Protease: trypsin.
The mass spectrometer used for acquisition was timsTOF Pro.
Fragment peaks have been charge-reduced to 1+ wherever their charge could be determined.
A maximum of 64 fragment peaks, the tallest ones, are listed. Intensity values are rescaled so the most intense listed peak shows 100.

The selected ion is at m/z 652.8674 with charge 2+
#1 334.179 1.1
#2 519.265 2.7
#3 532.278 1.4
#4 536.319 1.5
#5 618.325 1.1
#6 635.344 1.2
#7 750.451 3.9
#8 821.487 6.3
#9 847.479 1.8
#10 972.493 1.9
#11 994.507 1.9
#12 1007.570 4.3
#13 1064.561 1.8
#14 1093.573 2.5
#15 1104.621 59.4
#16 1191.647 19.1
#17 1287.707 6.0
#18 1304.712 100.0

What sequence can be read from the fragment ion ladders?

Given a precursor m/z of 652.8674 and a charge of 2+, the neutral mass equals 1303.720 Da.

Stepping through the y ions from the C-terminus, beginning from water plus a proton (19.018):
y 536.319: +517.301 = a gap, not read here
y 750.451: +214.132 = a gap (could be L/I + T, in either order)
y 821.487: +71.036 = A
y 1007.570: +186.083 = W
y 1104.621: +97.051 = P
y 1191.647: +87.026 = S
How far from the last y ion to MH+? 113.08 = L/I

These singly charged ions give only part of the sequence: LSPWA<214.132><517.301>. Any L could be I.

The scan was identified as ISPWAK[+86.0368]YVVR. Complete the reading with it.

214.132 Da is K[+86.0368], whose residues add up to 214.132.
517.301 Da is YVVR, whose residues add up to 517.301.
Peptide mass: 1303.729 Da (calculated).

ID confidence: 90%
Marked peaks:
- 536.319: y4
- 750.451: y5
- 821.487: y6
- 1007.570: y7
- 1104.621: y8
- 1191.647: y9